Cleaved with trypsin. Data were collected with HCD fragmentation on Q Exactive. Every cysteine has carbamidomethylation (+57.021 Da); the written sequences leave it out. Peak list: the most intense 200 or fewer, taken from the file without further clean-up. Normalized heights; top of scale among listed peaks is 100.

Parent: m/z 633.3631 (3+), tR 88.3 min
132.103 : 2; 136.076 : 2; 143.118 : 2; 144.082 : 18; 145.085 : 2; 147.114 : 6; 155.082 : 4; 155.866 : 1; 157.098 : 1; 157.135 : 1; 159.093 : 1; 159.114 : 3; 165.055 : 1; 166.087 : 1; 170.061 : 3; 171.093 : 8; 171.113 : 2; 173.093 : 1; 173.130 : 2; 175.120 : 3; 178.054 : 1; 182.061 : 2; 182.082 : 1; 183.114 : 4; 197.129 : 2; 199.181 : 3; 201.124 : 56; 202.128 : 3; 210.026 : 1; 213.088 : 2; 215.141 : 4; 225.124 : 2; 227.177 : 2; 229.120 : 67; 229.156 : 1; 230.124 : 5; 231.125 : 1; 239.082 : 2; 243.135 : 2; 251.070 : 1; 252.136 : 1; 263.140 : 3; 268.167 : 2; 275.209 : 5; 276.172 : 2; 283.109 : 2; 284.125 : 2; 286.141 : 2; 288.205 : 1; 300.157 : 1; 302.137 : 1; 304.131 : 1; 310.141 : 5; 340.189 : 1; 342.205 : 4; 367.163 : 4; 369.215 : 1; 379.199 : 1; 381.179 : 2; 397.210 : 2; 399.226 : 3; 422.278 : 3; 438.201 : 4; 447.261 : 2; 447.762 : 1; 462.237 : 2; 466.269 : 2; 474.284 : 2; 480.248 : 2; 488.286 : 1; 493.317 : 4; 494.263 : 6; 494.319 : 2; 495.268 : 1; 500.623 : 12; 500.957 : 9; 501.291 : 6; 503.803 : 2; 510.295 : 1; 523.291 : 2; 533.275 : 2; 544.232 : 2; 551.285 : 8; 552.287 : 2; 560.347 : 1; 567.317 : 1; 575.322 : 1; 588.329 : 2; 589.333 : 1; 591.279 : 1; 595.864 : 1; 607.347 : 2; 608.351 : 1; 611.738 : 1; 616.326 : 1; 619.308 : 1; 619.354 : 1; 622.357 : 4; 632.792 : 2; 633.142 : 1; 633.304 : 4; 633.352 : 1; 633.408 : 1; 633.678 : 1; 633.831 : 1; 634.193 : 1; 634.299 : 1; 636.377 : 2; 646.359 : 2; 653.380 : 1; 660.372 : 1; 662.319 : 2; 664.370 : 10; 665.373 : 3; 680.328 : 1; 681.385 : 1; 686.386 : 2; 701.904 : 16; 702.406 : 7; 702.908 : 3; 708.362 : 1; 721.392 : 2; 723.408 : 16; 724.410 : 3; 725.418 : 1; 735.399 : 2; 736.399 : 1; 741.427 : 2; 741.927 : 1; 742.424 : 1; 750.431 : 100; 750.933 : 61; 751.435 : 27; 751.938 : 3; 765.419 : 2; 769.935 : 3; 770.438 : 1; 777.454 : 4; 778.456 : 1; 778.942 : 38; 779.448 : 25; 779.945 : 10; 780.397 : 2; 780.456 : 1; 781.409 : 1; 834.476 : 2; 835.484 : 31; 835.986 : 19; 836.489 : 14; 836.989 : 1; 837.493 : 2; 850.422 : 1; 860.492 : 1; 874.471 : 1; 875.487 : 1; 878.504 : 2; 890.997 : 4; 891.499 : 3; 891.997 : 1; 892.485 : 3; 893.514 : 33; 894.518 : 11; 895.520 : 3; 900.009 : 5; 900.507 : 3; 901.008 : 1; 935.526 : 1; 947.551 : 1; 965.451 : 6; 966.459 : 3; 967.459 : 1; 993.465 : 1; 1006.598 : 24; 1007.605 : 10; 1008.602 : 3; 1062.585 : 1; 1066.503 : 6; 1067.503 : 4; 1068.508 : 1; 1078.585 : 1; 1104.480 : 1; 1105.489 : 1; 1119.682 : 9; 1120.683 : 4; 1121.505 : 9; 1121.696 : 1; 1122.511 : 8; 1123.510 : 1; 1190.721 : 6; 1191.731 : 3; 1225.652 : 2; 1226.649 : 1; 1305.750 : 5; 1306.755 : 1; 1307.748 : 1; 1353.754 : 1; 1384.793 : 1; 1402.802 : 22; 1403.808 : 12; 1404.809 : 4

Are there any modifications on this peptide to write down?
No.

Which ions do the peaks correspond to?
* 147.114 = y1
* 275.209 = y2
* 422.278 = y3
* 493.317 = y4
* 622.357 = y5
* 723.408 = y6
* 893.514 = y8
* 447.261 = y8^2+
* 1006.598 = y9
* 503.803 = y9^2+
* 1119.682 = y10
* 560.347 = y10^2+
* 1190.721 = y11
* 595.864 = y11^2+
* 1305.750 = y12
* 653.380 = y12^2+
* 1402.802 = y13
* 701.904 = y13^2+
* 750.431 = y14^2+
* 778.942 = y15^2+
* 835.484 = y16^2+
* 900.009 = y17^2+
* 229.120 = b2
* 342.205 = b3
* 399.226 = b4
* 708.362 = b7
* 892.485 = b9
* 1062.585 = b11
* 1384.793 = y13-H2O
* 741.427 = y14-H2O^2+
* 769.935 = y15-H2O^2+
* 890.997 = y17-H2O^2+
* 575.322 = b6-H2O
* 874.471 = b9-H2O
* 201.124 = a2
* 143.118 = int(LG-CO)
* 155.082 = int(GP)
* 171.113 = int(LG)
* 197.129 = int(IT-H2O)
* 199.181 = int(IL-CO)
* 213.088 = int(PD)
* 215.141 = int(IT)
* 225.124 = int(EL-H2O)
* 227.177 = int(IL)
* 243.135 = int(EL)
* 252.136 = int(GPP)
* 268.167 = int(LGP)
* 276.172 = int(FK)
* 284.125 = int(PDA)
* 300.157 = int(ELG)
* 302.137 = int(TEA)
* 310.141 = int(PPD)
* 367.163 = int(GPPD)
* 381.179 = int(PPDA)
* 397.210 = int(ELGP)
* 494.263 = int(PPDAI)
* 510.295 = int(PDAIL)
* 567.317 = int(PDAILG)
* 607.347 = int(PPDAIL)
* 202.128 = a2 M+1
* 230.124 = b2 M+1
* 231.125 = b2 M+2
* 447.762 = y8^2+ M+1
* 494.319 = y4 M+1
* 495.268 = int(PPDAI) M+1
* 608.351 = int(PPDAIL) M+1
* 702.406 = y13^2+ M+1
* 702.908 = y13^2+ M+2
* 724.410 = y6 M+1
* 725.418 = y6 M+2
* 741.927 = y14-H2O^2+ M+1
* 742.424 = y14-H2O^2+ M+2
* 750.933 = y14^2+ M+1
* 751.435 = y14^2+ M+2
* 751.938 = y14^2+ M+3
* 770.438 = y15-H2O^2+ M+1
* 779.448 = y15^2+ M+1
* 779.945 = y15^2+ M+2
* 835.986 = y16^2+ M+1
* 836.489 = y16^2+ M+2
* 836.989 = y16^2+ M+3
* 891.499 = y17-H2O^2+ M+1
* 891.997 = y17-H2O^2+ M+2
* 894.518 = y8 M+1
* 895.520 = y8 M+2
* 900.507 = y17^2+ M+1
* 901.008 = y17^2+ M+2
* 1007.605 = y9 M+1
* 1008.602 = y9 M+2
* 1120.683 = y10 M+1
* 1121.696 = y10 M+2
* 1191.731 = y11 M+1
* 1306.755 = y12 M+1
* 1307.748 = y12 M+2
* 1403.808 = y13 M+1
* 1404.809 = y13 M+2

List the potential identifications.
#1 VELGPPDAILGITEAFKK [0.99]